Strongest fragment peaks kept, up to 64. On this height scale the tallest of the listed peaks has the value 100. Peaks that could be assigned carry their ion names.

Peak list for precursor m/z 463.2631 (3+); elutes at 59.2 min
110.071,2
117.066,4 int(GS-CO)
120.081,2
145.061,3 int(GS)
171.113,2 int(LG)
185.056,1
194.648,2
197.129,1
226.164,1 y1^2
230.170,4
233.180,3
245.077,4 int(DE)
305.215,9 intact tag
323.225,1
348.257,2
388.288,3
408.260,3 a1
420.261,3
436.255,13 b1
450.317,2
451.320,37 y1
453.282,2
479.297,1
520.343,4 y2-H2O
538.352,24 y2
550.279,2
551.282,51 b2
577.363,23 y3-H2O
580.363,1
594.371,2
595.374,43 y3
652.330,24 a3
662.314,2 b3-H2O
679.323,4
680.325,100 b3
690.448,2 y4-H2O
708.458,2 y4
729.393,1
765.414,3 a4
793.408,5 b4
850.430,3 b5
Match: [TMTpro]-MDELGSK[TMTpro]
P(correct): 99%
Next best: none in contention
Modified residues: a TMTpro tag on the N-terminus and a TMTpro tag on K7
Molecular formula: C47[13C]14H104N10[15N]4O19S
Theoretical neutral mass: 1386.7674 Da
Backbone bonds with an ion: 6 of 6
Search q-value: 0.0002

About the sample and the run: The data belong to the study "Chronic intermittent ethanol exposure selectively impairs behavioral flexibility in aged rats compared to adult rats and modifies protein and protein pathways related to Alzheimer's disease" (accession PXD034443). Origin (species): Rattus norvegicus. Recorded for this sample: material: hippocampus; time: young adult (8 weeks old at start); tmt mix: ethanol gavage and water gavage rats; fraction: 1. Digestion was done with trypsin. The mass spectrometer was Q Exactive HF.